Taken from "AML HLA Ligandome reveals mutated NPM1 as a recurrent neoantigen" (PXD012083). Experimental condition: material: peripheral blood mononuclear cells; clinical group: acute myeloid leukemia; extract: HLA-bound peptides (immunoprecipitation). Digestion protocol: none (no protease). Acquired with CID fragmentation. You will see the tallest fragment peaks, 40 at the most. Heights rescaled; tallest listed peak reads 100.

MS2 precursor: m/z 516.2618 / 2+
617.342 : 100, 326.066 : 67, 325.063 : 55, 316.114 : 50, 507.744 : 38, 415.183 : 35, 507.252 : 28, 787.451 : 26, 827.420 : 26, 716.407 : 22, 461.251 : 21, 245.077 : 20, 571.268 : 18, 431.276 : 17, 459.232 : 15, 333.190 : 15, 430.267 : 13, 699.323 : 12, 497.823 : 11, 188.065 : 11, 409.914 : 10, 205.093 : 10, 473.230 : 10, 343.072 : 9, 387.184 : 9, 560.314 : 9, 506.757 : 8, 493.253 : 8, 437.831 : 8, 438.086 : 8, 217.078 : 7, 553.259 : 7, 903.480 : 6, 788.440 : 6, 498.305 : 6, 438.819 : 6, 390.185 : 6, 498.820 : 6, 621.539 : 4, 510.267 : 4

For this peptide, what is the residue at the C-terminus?
Tryptophan (W)

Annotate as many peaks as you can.
a2: 217.078
b2: 245.077
b3: 316.114
y2: 333.190
a4: 387.184
b4: 415.183
y3: 461.251
p-18^2: 507.252
p-17^2: 507.744
b6-18: 553.259
y4: 560.314
b6: 571.268
y5: 617.342
b7: 699.323
y6: 716.407
y7: 787.451
b8: 827.420

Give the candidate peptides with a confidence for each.
#1 DEAVGVQKW 99%